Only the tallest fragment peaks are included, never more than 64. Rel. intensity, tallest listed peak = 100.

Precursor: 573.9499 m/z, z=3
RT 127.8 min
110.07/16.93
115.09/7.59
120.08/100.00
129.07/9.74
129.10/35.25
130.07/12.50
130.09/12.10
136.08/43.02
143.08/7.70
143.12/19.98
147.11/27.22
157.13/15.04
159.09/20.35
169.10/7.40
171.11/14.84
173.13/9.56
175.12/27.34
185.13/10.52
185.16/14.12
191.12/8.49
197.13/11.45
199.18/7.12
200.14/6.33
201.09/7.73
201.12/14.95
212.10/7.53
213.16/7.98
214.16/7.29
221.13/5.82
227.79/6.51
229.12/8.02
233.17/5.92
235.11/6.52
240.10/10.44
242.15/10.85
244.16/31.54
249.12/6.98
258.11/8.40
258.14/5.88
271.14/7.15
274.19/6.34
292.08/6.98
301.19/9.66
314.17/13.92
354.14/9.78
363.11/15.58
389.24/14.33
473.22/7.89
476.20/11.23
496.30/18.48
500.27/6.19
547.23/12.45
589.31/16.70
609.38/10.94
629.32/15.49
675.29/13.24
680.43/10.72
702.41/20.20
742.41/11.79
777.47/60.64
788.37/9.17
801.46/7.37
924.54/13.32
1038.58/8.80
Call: EDELWASFLNDVGPK (90%)
Mods: none | Intensity explained: 29% | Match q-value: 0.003 | Organism: Mus musculus
Ion assignments: 120.08: imm F; 129.10: y1-H2O; 130.09: y1-NH3; 147.11: y1; 159.09: imm W; 244.16: y2; 258.14: y5++; 301.19: y3; 629.32: y6; 742.41: y7
Apparently also in the isolation window: C[Carbamidomethyl]MALAQLLVEQNFPAIAIHR [z=4] - 175.12: y1; 292.08: b2; 363.11: b3; 476.20: b4; 496.30: y4; 547.23: b5; 609.38: y5; 675.29: b6; 777.47: y7; 788.37: b7; 924.54: y8; 1038.58: y9

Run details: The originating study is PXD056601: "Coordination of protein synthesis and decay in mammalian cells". Source organism: Mus musculus. The digest was prepared with trypsin. Run on Orbitrap Exploris 480, fragmented with HCD.